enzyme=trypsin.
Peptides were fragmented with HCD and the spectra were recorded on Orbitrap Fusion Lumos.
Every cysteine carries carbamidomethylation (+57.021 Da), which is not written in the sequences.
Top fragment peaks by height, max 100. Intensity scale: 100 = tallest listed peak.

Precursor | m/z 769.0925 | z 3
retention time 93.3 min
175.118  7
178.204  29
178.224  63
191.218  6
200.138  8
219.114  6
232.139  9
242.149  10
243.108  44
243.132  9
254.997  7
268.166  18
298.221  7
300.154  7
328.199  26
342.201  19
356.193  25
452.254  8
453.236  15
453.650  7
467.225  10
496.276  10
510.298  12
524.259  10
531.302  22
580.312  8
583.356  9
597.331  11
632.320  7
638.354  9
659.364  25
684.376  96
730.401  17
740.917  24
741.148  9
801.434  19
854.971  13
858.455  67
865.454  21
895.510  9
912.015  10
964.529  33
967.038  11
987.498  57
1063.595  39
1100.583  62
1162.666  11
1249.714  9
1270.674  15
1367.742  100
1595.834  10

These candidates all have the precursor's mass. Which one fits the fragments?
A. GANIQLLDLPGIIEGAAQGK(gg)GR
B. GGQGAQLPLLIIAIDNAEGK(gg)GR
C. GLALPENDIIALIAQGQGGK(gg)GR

A
Matches among the b and y ions: 18 for A, 4 for B and 4 for C.

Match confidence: confident
Peak identities:
- y1, 175.118
- y2, 232.139
- internal IQ, 242.149
- b3, 243.108
- internal IE, 243.132
- internal LPG, 268.166
- internal IEG, 300.154
- a4, 328.199
- internal LLD, 342.201
- b4, 356.193
- b5-NH3, 467.225
- y4, 531.302
- b6-NH3, 580.312
- b6, 597.331
- y5, 659.364
- y13^2+, 684.376
- y6, 730.401
- y14^2+, 740.917
- y7, 801.434
- y16^2+, 854.971
- y8, 858.455
- y18-NH3^2+, 967.038
- y9, 987.498
- y10, 1100.583
- y12, 1270.674
- y13, 1367.742
- y15, 1595.834
Apparently also in the isolation window: GSSGSVVVDLLYWR [z=2] - y3 524.259, y6 865.454, y7 964.529, y8 1063.595, y9 1162.666